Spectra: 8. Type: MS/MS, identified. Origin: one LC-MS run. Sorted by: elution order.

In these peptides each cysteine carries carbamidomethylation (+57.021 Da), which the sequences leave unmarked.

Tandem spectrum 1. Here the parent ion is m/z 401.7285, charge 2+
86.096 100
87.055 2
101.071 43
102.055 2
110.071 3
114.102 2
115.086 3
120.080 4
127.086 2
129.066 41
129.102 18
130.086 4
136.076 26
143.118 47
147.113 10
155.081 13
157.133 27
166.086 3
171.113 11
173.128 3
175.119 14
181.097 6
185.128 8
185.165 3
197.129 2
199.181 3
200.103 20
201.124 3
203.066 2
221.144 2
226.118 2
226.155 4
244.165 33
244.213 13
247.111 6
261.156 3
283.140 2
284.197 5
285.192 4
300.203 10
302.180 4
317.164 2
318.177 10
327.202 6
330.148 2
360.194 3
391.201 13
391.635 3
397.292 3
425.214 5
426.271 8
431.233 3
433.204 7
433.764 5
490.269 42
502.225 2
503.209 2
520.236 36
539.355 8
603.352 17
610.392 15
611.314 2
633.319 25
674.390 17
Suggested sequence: GAAIVM[Oxidation]PK (prob. 99%)
Chemical formula: C35H63N9O10S
Calculated mass: 801.4419 Da
Precursor mass error: +0.7 ppm
Intensity explained: 61%
Identified fragments: 147.113 -> y1, 244.165 -> y2, 391.201 -> y3, 490.269 -> y4, 603.352 -> y5, 302.180 -> y5(2+), 674.390 -> y6, 129.066 -> b2, 200.103 -> b3, 129.102 -> y1-H2O, 130.086 -> y1-NH3, 226.155 -> y2-H2O, 327.202 -> y3-CH4SO, 426.271 -> y4-CH4SO, 539.355 -> y5-CH4SO, 610.392 -> y6-CH4SO, 101.071 -> a2, 157.133 -> internal AI-CO, 185.128 -> internal AI, 247.111 -> internal VM[Oxidation], 284.197 -> internal AIV, 360.194 -> internal IVM[Oxidation], 431.233 -> internal AIVM[Oxidation], 86.096 -> imm L/I

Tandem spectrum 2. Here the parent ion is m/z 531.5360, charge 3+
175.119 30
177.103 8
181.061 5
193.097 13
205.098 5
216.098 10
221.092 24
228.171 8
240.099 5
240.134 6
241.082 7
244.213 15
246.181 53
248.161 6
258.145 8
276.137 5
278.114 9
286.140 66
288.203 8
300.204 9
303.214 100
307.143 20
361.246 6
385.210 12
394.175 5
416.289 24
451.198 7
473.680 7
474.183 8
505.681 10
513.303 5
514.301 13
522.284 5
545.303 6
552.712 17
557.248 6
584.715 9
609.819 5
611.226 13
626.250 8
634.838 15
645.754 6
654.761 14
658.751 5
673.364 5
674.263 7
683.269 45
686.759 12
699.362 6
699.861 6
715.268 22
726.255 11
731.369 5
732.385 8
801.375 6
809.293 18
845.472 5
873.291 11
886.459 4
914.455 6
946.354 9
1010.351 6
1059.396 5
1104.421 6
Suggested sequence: YGGFGTHM[Oxidation]DCGSCK (prob. 99%)
Chemical formula: C64H93N19O23S3
Calculated mass: 1591.5854 Da
Precursor mass error: +0.5 ppm
Intensity explained: 36%
Identified fragments: 307.143 -> y2, 394.175 -> y3, 451.198 -> y4, 611.226 -> y5, 726.255 -> y6, 873.291 -> y7, 1010.351 -> y8, 505.681 -> y8(2+), 584.715 -> y10(2+), 686.759 -> y12(2+), 715.268 -> y13(2+), 221.092 -> b2, 278.114 -> b3, 809.293 -> y7-CH4SO, 946.354 -> y8-CH4SO, 473.680 -> y8-CH4SO(2+), 1104.421 -> y10-CH4SO, 552.712 -> y10-CH4SO(2+), 654.761 -> y12-CH4SO(2+), 683.269 -> y13-CH4SO(2+), 193.097 -> a2, 474.183 -> y8-CH4SO(2+) iso1

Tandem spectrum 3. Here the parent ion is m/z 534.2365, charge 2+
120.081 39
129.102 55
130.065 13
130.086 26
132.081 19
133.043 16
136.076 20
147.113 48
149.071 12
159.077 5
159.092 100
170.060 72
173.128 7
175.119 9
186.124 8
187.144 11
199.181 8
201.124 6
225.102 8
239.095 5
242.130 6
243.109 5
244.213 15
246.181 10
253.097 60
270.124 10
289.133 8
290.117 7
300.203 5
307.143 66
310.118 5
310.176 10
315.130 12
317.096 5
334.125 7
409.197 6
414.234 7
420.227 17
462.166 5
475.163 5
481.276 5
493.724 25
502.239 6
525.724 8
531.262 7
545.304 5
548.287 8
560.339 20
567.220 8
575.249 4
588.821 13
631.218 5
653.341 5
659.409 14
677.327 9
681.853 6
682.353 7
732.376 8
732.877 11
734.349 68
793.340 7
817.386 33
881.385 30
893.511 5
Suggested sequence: WM[Oxidation]GEQICK (prob. 99%)
Chemical formula: C45H70N12O14S2
Calculated mass: 1066.4576 Da
Precursor mass error: +0.8 ppm
Intensity explained: 51%
Identified fragments: 147.113 -> y1, 307.143 -> y2, 420.227 -> y3, 548.287 -> y4, 677.327 -> y5, 734.349 -> y6, 881.385 -> y7, 334.125 -> b2, 129.102 -> y1-H2O, 130.086 -> y1-NH3, 289.133 -> y2-H2O, 290.117 -> y2-NH3, 531.262 -> y4-NH3, 817.386 -> y7-CH4SO, 270.124 -> b2-CH4SO, 631.218 -> b5-NH3, 502.239 -> p-CH4SO(2+), 525.724 -> p-NH3(2+), 315.130 -> internal GEQ, 462.166 -> internal M[Oxidation]GEQ, 133.043 -> imm C(cam), 159.092 -> imm W

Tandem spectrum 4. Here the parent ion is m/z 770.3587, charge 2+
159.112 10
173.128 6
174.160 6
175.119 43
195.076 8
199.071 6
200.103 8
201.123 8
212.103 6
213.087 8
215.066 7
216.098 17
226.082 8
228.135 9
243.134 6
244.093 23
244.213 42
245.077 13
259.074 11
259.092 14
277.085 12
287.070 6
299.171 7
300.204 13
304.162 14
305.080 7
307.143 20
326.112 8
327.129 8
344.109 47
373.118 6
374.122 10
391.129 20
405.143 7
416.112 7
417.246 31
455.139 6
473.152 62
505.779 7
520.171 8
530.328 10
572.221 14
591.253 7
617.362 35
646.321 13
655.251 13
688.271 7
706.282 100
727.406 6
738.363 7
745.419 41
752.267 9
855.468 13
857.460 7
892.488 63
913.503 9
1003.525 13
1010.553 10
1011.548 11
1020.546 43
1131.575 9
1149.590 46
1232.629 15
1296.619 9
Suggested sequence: NEM[Oxidation]EQFQSILER (prob. 99%)
Chemical formula: C64H102N18O24S
Calculated mass: 1538.7035 Da
Precursor mass error: -0.4 ppm
Intensity explained: 49%
Identified fragments: 175.119 -> y1, 304.162 -> y2, 417.246 -> y3, 530.328 -> y4, 617.362 -> y5, 745.419 -> y6, 892.488 -> y7, 1020.546 -> y8, 1149.590 -> y9, 1296.619 -> y10, 244.093 -> b2, 391.129 -> b3, 520.171 -> b4, 727.406 -> y6-H2O, 1003.525 -> y8-NH3, 1131.575 -> y9-H2O, 1232.629 -> y10-CH4SO, 226.082 -> b2-H2O, 327.129 -> b3-CH4SO, 373.118 -> b3-H2O, 216.098 -> a2, 738.363 -> p-CH4SO(2+), 173.128 -> internal SI-CO, 201.123 -> internal SI, 243.134 -> internal LE, 259.074 -> internal EM[Oxidation]-H2O, 277.085 -> internal EM[Oxidation], 405.143 -> internal M[Oxidation]EQ

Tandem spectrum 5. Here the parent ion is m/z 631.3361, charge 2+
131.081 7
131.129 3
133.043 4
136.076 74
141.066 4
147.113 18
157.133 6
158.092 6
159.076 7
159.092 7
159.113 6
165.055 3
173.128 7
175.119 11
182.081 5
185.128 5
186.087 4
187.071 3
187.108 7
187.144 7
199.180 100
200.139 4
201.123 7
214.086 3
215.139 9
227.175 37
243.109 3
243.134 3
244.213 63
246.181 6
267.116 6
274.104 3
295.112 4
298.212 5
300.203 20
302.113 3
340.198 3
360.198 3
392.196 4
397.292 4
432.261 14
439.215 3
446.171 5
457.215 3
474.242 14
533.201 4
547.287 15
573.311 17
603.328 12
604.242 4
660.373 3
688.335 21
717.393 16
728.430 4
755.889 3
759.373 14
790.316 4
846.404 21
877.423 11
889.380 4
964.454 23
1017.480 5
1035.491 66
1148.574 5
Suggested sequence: LIASCGIDWVK (prob. 99%)
Chemical formula: C57H92N14O16S
Calculated mass: 1260.6536 Da
Precursor mass error: +3.2 ppm
Intensity explained: 48%
Identified fragments: 147.113 -> y1, 246.181 -> y2, 432.261 -> y3, 547.287 -> y4, 660.373 -> y5, 717.393 -> y6, 877.423 -> y7, 439.215 -> y7(2+), 964.454 -> y8, 1035.491 -> y9, 1148.574 -> y10, 227.175 -> b2, 298.212 -> b3, 1017.480 -> y9-H2O, 199.180 -> a2, 131.081 -> internal AS-CO, 141.066 -> internal AS-H2O, 157.133 -> internal IA-CO, 159.076 -> internal AS, 185.128 -> internal IA, 302.113 -> internal DW, 446.171 -> internal CGID, 133.043 -> imm C(cam), 159.092 -> imm W

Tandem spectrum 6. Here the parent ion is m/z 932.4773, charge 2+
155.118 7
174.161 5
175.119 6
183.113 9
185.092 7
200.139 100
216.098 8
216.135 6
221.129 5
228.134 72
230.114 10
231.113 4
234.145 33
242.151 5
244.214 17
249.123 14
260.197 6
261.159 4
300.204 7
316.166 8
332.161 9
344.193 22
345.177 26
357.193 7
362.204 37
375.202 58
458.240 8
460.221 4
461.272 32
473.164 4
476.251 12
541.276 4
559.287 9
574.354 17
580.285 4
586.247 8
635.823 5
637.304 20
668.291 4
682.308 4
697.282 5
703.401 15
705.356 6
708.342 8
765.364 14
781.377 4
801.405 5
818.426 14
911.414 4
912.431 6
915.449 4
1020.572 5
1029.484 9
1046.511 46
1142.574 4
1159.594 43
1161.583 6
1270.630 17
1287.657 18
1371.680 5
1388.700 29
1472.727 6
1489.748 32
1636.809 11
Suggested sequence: NLFTTQLNNDELVQSK (prob. 99%)
Chemical formula: C80H130N22O29
Calculated mass: 1862.9374 Da
Precursor mass error: +1.4 ppm
Intensity explained: 73%
Identified fragments: 234.145 -> y2, 362.204 -> y3, 461.272 -> y4, 574.354 -> y5, 703.401 -> y6, 1159.594 -> y10, 1287.657 -> y11, 1388.700 -> y12, 1489.748 -> y13, 1636.809 -> y14, 228.134 -> b2, 375.202 -> b3, 476.251 -> b4, 705.356 -> b6, 216.135 -> y2-H2O, 344.193 -> y3-H2O, 345.177 -> y3-NH3, 1142.574 -> y10-NH3, 1270.630 -> y11-NH3, 635.823 -> y11-NH3(2+), 1371.680 -> y12-NH3, 1472.727 -> y13-NH3, 357.193 -> b3-H2O, 458.240 -> b4-H2O, 559.287 -> b5-H2O, 801.405 -> b7-NH3, 915.449 -> b8-NH3, 200.139 -> a2, 216.098 -> internal QS, 221.129 -> internal FT-CO, 230.114 -> internal TQ, 231.113 -> internal FT-H2O, 242.151 -> internal QL, 249.123 -> internal FT, 261.159 -> internal LF, 473.164 -> internal NNDE

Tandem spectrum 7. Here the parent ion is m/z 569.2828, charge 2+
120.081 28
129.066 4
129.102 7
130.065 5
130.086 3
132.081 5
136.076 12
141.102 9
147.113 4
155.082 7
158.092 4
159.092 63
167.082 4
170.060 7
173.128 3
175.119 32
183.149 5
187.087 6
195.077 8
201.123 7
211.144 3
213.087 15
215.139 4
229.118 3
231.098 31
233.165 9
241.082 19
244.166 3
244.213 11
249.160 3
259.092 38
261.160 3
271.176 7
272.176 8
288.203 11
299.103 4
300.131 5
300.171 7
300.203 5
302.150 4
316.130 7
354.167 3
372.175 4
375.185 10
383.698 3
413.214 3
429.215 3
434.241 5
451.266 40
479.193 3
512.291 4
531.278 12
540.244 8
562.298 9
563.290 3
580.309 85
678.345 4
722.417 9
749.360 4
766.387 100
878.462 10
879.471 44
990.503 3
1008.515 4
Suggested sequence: EELWEYLR (prob. 99%)
Chemical formula: C53H76N12O16
Calculated mass: 1136.5502 Da
Precursor mass error: +0.7 ppm
Intensity explained: 71%
Identified fragments: 175.119 -> y1, 288.203 -> y2, 451.266 -> y3, 580.309 -> y4, 766.387 -> y5, 383.698 -> y5(2+), 879.471 -> y6, 1008.515 -> y7, 259.092 -> b2, 372.175 -> b3, 158.092 -> y1-NH3, 271.176 -> y2-NH3, 434.241 -> y3-NH3, 562.298 -> y4-H2O, 749.360 -> y5-NH3, 375.185 -> y5-NH3(2+), 990.503 -> y7-H2O, 241.082 -> b2-H2O, 354.167 -> b3-H2O, 540.244 -> b4-H2O, 231.098 -> a2, 272.176 -> internal LW-CO, 300.171 -> internal LW, 316.130 -> internal WE, 429.215 -> internal ELW, 479.193 -> internal WEY, 136.076 -> imm Y, 159.092 -> imm W

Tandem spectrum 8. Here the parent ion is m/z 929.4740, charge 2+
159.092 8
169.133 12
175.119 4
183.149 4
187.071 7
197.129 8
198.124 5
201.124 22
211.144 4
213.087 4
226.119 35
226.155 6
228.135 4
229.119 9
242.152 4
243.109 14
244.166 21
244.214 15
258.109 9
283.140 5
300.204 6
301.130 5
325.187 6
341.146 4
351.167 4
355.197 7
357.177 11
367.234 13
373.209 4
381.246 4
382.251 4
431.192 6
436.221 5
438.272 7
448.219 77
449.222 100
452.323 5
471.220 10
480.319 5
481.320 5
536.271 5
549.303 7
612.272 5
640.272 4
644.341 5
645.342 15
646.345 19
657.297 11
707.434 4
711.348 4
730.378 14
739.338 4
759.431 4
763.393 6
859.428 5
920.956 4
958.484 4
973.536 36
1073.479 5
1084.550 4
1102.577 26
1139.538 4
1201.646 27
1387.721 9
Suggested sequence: DIQNWVEPINLYEPK (prob. 99%)
Chemical formula: C86H128N20O26
Calculated mass: 1856.9309 Da
Precursor mass error: +1.4 ppm
Intensity explained: 36%
Identified fragments: 244.166 -> y2, 373.209 -> y3, 536.271 -> y4, 763.393 -> y6, 973.536 -> y8, 1102.577 -> y9, 1201.646 -> y10, 1387.721 -> y11, 229.119 -> b2, 357.177 -> b3, 471.220 -> b4, 657.297 -> b5, 226.155 -> y2-H2O, 355.197 -> y3-H2O, 640.272 -> b5-NH3, 739.338 -> b6-NH3, 201.124 -> a2, 920.956 -> p-NH3(2+), 325.187 -> internal PIN, 438.272 -> internal PINL, 730.378 -> internal PINLYE, 159.092 -> imm W

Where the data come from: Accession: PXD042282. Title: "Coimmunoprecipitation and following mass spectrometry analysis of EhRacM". The sample originates from Entamoeba histolytica HM-1:IMSS. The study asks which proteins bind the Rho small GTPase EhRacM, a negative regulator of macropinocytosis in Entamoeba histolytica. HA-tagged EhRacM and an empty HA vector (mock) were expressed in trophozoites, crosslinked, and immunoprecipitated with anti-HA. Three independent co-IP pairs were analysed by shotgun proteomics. Sample conditions: strain: HM-1:IMSS; material: trophozoites; genotype: HA-EhRacM overexpression; treatment: DSP crosslinking; medium: BIS medium; extract: anti-HA co-immunoprecipitation eluate. For digestion, trypsin was used. Run on Orbitrap Fusion Lumos.